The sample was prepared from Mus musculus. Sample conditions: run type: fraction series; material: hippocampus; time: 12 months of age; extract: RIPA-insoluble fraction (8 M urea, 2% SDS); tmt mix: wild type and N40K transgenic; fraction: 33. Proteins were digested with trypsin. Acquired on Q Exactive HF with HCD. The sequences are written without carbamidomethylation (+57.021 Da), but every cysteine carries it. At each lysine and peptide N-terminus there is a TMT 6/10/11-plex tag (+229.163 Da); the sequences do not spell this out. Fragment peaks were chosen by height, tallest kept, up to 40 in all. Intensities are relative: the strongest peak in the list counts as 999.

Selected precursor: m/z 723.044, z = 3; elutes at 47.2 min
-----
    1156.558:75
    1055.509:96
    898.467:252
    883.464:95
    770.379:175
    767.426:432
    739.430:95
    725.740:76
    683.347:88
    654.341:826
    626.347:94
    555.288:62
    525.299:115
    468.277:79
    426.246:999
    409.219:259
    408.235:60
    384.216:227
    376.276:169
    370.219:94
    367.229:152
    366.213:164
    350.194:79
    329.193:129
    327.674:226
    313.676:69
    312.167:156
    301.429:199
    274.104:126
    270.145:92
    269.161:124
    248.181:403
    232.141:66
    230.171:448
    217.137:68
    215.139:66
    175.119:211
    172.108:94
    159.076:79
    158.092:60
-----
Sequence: HTGEIMLTGDLSQEPPGR 99%
Chemical formula: C89[13C]4H152N25[15N]O31S | Matched intensity: 78% | Bonds covered: 16 of 17 | Protein: Protocadherin-8 (Pcdh8, Q7TSK3) | Location: 667-684 | Neutral mass: 2166.110 Da | Order not fixed by the main ion series: G9-D10
Ions assigned:
m/z 158.092: y(1)-NH3
m/z 159.076: internal TG
m/z 175.119: y(1)
m/z 215.139: internal LT
m/z 230.171: cleaved tag
m/z 232.141: y(2)
m/z 274.104: internal TGD
m/z 312.167: y(3)-NH3
m/z 327.674: b(4)++
m/z 329.193: y(3)
m/z 367.229: b(1)
m/z 384.216: b(5)++
m/z 408.235: y(4)-H2O
m/z 409.219: y(4)-NH3
m/z 426.246: y(4)
m/z 468.277: b(2)
m/z 525.299: b(3)
m/z 555.288: y(5)
m/z 626.347: a(4)
m/z 654.341: b(4)
m/z 683.347: y(6)
m/z 739.430: a(5)
m/z 767.426: b(5)
m/z 770.379: y(7)
m/z 883.464: y(8)
m/z 898.467: b(6)
m/z 1055.509: y(10)
m/z 1156.558: y(11)